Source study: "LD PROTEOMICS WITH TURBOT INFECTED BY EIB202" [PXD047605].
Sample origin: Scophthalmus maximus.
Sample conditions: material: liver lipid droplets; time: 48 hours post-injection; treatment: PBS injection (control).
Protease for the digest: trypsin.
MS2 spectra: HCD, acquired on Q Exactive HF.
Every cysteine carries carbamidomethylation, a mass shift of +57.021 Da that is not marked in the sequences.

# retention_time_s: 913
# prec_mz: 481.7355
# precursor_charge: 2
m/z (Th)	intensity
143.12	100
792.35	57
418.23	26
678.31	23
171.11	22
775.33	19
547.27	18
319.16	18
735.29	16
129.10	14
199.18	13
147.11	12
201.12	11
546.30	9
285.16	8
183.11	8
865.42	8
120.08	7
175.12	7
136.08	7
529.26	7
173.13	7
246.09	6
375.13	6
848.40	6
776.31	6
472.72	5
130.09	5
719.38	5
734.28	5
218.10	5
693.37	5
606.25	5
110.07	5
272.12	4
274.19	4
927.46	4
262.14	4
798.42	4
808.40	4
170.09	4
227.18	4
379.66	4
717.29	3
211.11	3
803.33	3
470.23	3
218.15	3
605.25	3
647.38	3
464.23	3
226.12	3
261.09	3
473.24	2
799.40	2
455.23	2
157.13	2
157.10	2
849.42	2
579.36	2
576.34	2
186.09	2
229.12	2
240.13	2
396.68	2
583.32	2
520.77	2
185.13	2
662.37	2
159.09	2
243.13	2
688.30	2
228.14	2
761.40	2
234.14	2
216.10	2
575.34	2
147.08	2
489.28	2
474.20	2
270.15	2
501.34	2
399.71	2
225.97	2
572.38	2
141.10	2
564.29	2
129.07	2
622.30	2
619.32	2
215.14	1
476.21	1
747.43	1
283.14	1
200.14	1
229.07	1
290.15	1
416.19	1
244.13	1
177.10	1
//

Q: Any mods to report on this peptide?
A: The answer is no.

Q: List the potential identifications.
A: GLNMEVGDK - firm, 99%

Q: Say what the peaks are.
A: 147.11 y1, 262.14 y2, 319.16 y3, 418.23 y4, 547.27 y5, 678.31 y6, 792.35 y7, 396.68 y7^2, 171.11 b2, 285.16 b3, 129.10 y1-18, 130.09 y1-17, 244.13 y2-18, 529.26 y5-18, 775.33 y7-17, 143.12 a2, 472.72 precursor-18^2, 157.10 internal-VG, 200.14 internal-LN-28, 201.12 internal-EV-28, 211.11 internal-EV-18, 218.10 internal-NM-28, 228.14 internal-LN, 229.12 internal-EV, 246.09 internal-NM, 261.09 internal-ME, 272.12 internal-VGD, 375.13 internal-NME, 474.20 internal-NMEV

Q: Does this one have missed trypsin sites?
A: None were missed.

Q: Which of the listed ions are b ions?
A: b2 and b3.

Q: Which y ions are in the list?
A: y1, y2, y3, y4, y5, y6 and y7.

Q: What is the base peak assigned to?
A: m/z 143.12: a2, the first 2 residues (GL), charge 1+, minus CO.